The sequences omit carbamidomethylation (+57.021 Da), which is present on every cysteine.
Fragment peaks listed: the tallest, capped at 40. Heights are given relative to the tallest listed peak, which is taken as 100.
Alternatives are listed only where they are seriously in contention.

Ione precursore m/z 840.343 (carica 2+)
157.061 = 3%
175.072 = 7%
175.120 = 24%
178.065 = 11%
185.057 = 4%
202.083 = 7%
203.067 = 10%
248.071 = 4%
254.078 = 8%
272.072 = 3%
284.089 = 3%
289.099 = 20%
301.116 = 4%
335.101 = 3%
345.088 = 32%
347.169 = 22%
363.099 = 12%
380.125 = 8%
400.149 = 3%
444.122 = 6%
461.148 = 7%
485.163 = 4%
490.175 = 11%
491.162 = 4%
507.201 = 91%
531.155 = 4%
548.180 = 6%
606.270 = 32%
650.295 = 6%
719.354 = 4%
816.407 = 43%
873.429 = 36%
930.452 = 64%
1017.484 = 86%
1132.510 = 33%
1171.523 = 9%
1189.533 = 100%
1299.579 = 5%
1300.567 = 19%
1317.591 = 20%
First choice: DSCQGDSGGPLVCGDR (0.99)
Modifications: only the fixed ones; Formula: C63H102N22O28S2; Intensity explained: 94%; Bond coverage: 13 of 15; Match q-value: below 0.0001; Protein match: Kallikrein-6 (KLK6, A0A6J2EVS8); Residues: 193-208; Organism: Zalophus californianus
Marked peaks:
| m/z | ion |
|---|---|
| 175.12 | y1 |
| 347.17 | y3 |
| 507.20 | y4 |
| 606.27 | y5 |
| 719.35 | y6 |
| 816.41 | y7 |
| 873.43 | y8 |
| 930.45 | y9 |
| 1017.48 | y10 |
| 1132.51 | y11 |
| 1189.53 | y12 |
| 1317.59 | y13 |
| 203.07 | b2 |
| 363.10 | b3 |
| 491.16 | b4 |
| 548.18 | b5 |
| 490.18 | y4-NH3 |
| 1171.52 | y12-H2O |
| 1299.58 | y13-H2O |
| 1300.57 | y13-NH3 |
| 650.30 | y13-H2O^2 |
| 185.06 | b2-H2O |
| 345.09 | b3-H2O |
| 531.16 | b5-NH3 |
| 175.07 | a2 |
| 335.10 | a3 |
| 202.08 | internal-SGG |
| 248.07 | internal-SC |
| 289.10 | internal-CQ |
| 301.12 | internal-QGD |
| 461.15 | internal-CQGD |

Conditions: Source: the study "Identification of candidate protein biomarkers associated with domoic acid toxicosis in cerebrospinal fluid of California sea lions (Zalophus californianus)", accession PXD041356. Species sampled: Zalophus californianus. Experimental condition: material: cerebrospinal fluid; setting: stranded animals in rehabilitation, collected post-mortem. The protease here was trypsin. Analysis was carried out on Orbitrap Fusion Lumos.